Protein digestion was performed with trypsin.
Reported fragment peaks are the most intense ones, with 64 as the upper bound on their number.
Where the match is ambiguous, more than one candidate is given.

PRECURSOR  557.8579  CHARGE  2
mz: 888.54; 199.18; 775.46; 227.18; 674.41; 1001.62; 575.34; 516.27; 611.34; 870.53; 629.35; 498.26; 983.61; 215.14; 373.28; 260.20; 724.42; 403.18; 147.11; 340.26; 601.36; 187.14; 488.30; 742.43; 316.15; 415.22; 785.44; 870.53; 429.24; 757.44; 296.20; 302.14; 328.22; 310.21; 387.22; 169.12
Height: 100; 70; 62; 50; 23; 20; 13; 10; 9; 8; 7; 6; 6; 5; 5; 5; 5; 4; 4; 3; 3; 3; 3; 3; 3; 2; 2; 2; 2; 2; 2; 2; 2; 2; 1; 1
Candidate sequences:
1) ILLTVSDIIK (near certain, 99%)
Precursor mass error: +0.3 ppm | Matched intensity: 90% | Precursor neutral mass: 1113.701 Da
Assigned peaks:
  147.11 y1
  187.14 int. LT-CO
  199.18 a2
  215.14 int. LT
  227.18 b2
  260.20 y2
  302.14 int. VSD
  310.21 int. LLT-H2O
  316.15 int. SDI
  328.22 int. LLT
  340.26 b3
  373.28 y3
  403.18 int. TVSD
  415.22 int. VSDI
  429.24 int. SDII
  575.34 y5
  674.41 y6
  724.42 b7-H2O
  742.43 b7
  757.44 y7-H2O
  775.46 y7
  870.53 y8-H2O
  888.54 y8
  983.61 y9-H2O
  1001.62 y9